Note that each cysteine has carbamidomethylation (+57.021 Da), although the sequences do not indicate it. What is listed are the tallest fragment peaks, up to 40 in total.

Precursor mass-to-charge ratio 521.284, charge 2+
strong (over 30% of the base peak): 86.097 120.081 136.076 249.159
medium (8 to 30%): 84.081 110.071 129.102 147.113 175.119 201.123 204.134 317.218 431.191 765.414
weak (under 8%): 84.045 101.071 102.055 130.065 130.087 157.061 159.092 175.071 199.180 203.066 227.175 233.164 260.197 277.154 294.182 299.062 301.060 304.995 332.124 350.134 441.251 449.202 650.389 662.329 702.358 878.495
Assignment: YLDFSVIGK, 98%
Mods: none | Molecular formula: C50H76N10O14 | Theoretical neutral mass: 1040.5542 Da | Matched intensity: 73% | Bonds covered: 6 of 8 | Precursor neutral mass: 1040.553 Da | Order not shown by the fragments: F4-V6
Peak labels: K-NH3 immonium = 84.081, L/I immonium = 86.097, F immonium = 120.081, y1-H2O+ = 129.102, y1-NH3+ = 130.087, Y immonium = 136.076, y1+ = 147.113, y2+ = 204.134, a2+ = 249.159, b2+ = 277.154, y3+ = 317.218, int DFS-H2O = 332.124, int DFS = 350.134, int DFSV = 449.202, y6+ = 650.389, y7+ = 765.414, y8+ = 878.495

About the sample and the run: The peptides come from proteins digested with trypsin. Measured on Q Exactive HF-X (HCD).